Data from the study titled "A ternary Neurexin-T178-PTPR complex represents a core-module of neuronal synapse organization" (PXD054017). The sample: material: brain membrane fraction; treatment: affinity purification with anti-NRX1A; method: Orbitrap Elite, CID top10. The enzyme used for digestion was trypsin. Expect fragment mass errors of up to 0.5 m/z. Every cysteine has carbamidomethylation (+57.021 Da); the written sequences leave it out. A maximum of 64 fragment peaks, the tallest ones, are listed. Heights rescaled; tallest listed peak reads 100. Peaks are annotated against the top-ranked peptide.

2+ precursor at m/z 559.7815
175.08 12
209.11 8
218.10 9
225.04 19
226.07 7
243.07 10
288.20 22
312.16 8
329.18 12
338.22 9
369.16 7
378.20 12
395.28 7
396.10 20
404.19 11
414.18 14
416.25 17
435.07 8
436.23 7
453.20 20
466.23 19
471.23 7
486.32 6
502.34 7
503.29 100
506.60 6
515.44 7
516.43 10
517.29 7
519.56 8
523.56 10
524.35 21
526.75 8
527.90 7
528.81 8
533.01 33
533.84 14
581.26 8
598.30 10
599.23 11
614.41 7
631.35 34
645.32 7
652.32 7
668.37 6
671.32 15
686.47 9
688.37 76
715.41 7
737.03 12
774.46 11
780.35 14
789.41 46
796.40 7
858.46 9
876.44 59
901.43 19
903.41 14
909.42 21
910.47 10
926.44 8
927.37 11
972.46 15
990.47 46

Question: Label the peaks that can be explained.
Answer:
mz,ion
175.08,y1
225.04,b2-H2O
243.07,b2
288.20,y2
312.16,b3-H2O
395.28,y7^2+
414.18,b4-NH3
416.25,y3
471.23,b5-NH3
486.32,y4-NH3
503.29,y4
598.30,b6-H2O
599.23,b6-NH3
614.41,y5-NH3
631.35,y5
671.32,y6-NH3
688.37,y6
789.41,y7
858.46,y8-H2O
876.44,y8
926.44,b9-H2O
927.37,b9-NH3
972.46,y9-H2O
990.47,y9

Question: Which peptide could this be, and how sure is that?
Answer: QNSTGQSQIR
Certainty: 0.99

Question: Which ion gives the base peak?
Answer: That peak, m/z 503.29, is y4: the last 4 residues (SQIR), charge 1+.

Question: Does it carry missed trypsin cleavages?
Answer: Missed cleavages: none.